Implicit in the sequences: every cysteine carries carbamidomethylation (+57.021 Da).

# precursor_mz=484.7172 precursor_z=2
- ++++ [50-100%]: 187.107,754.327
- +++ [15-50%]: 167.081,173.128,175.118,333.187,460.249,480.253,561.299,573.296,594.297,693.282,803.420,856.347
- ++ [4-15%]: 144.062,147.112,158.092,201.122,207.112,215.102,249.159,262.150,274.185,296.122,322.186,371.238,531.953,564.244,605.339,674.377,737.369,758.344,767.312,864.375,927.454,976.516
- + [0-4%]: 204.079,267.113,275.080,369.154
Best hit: DVCNFASR
Probability correct: 99%
Runners-up: none found
Mods: only the fixed ones
Elemental formula: C39H61N13O14S
Monoisotopic mass: 967.4182 Da
Species: Homo sapiens
Peptide ends: one end was not made by the enzyme
Order not shown by the fragments: D1-V2
Peak assignments: 158.092: y1-NH3, 175.118: y1, 187.107: a2, 215.102: b2, 262.150: y2, 275.080: internal CN, 333.187: y3, 369.154: y6-NH3²⁺, 480.253: y4, 594.297: y5, 754.327: y6

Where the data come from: The biological material was derived from Homo sapiens. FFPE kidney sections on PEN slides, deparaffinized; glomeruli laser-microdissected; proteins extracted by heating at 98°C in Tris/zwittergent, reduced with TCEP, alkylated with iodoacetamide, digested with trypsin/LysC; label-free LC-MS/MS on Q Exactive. Experimental condition: material: kidney glomeruli (laser-microdissected, FFPE biopsy); clinical group: control (time zero kidney transplant). The protease here was trypsin. The mass spectrometer was Q Exactive.